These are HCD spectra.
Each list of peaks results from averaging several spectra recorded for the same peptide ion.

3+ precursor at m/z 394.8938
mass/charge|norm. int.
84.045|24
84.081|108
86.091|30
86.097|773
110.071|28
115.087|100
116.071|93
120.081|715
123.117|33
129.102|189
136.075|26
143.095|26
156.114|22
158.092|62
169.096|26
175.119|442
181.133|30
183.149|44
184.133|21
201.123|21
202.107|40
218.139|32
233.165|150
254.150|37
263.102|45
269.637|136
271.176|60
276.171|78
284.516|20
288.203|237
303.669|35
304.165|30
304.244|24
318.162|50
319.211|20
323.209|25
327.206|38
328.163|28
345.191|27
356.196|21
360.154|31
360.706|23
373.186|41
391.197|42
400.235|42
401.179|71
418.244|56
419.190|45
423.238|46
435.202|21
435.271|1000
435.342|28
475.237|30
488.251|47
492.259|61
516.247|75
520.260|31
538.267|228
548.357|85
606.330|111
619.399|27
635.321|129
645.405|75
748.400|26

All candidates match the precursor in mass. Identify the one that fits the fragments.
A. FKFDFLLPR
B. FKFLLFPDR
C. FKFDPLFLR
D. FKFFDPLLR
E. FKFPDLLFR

C, FKFDPLFLR. Matching b and y ions: 7 for A, 3 for B, 14 for C, 4 for D and 9 for E.

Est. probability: 98%
Interpreted peaks:
175.119 y1
288.203 y2
435.271 y3
218.139 y3²⁺
548.357 y4
645.405 y5
323.209 y5²⁺
254.150 y6³⁺
276.171 b2
423.238 b3
538.267 b4
269.637 b4²⁺
635.321 b5
318.162 b5²⁺
748.400 b6
158.092 y1-NH3
271.176 y2-NH3
418.244 y3-NH3
520.260 b4-H2O
263.102 internal FD
360.154 internal FDP
391.197 internal KFD
488.251 internal KFDP
84.081 imm. K-NH3
86.097 imm. L/I
120.081 imm. F